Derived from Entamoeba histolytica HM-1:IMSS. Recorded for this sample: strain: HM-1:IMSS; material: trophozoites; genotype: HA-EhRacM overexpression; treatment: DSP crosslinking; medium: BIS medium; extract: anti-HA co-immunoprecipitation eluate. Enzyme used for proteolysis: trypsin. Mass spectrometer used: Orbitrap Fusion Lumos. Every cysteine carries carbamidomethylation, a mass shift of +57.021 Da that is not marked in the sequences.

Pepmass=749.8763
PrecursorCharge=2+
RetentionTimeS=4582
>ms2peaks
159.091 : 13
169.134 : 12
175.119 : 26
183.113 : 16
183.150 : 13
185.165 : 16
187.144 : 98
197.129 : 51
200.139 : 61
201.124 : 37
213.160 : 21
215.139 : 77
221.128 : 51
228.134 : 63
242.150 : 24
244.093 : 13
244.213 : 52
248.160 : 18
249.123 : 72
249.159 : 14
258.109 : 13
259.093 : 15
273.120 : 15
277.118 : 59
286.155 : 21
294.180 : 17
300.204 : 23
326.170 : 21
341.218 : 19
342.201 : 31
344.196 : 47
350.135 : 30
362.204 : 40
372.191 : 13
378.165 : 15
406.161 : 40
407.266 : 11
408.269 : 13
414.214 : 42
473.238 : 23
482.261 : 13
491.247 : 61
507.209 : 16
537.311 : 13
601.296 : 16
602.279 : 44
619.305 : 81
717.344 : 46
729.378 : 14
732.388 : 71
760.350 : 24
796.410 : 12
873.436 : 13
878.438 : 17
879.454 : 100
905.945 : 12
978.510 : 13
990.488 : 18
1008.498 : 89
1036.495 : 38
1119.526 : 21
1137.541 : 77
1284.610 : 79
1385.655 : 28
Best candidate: ITFEEFIQENTK
How sure: high
Modifications: none; Precursor mass error: +1.9 ppm; Cleavages seen: 10 of 11; Protein: Protein SEY1 homolog 1 (EHI_012280, C4LTM1); Location: 107-118; Protein's organism: Entamoeba histolytica; Neutral mass: 1497.738 Da
Peak assignments:
y7 879.454
a2 187.144
b8 1008.498
y5 619.305
y10 1284.610
b9 1137.541
b2 215.139
TF internal 249.123
y6 732.388
b4 491.247
FE internal 277.118
TF-CO internal 221.128
b2-H2O 197.129
b3-H2O 344.196
b5-H2O 602.279
FEE internal 406.161
b3 362.204
y11 1385.655
IQ internal 242.150
b4-H2O 473.238
b9-H2O 1119.526
b8-H2O 990.488
y2 248.160
y5-H2O 601.296
TFEE internal 507.209
TFE internal 378.165
EE internal 259.093
QE internal 258.109
EN internal 244.093